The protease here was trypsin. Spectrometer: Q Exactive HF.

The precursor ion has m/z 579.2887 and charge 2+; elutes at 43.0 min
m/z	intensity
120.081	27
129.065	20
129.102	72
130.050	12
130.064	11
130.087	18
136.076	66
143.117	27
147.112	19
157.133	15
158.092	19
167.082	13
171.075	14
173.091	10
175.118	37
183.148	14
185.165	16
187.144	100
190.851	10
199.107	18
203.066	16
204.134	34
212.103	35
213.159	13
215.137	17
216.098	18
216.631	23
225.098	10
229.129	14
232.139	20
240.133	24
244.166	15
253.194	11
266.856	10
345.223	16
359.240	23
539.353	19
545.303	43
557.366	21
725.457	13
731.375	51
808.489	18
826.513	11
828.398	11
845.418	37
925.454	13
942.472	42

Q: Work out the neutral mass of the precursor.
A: 1156.563 Da, calculated as (m/z − 1.00728) × 2.

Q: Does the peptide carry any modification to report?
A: No, there is none to report.

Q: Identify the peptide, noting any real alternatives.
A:
1. TNPNWGEIAR 0.99

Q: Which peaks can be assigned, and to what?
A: y1-17 158.092 | y1 175.118 | b2 216.098 | y2-17 229.129 | y3 359.240 | y5 545.303 | y6 731.375 | y7-17 828.398 | y7 845.418 | y8-17 925.454 | y8 942.472

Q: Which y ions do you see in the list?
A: y1, y3, y5, y6, y7 and y8.

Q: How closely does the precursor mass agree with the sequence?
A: Theoretical m/z 579.2885; mass error +0.3 ppm.

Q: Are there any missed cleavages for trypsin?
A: Count: 0.

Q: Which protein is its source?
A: Zinc-type alcohol dehydrogenase-like protein C1773.06c (IFM46972_02274, A0A8H3NAK8, Aspergillus udagawae), residues 219 to 228; the same sequence is also encoded elsewhere (other genes: 5).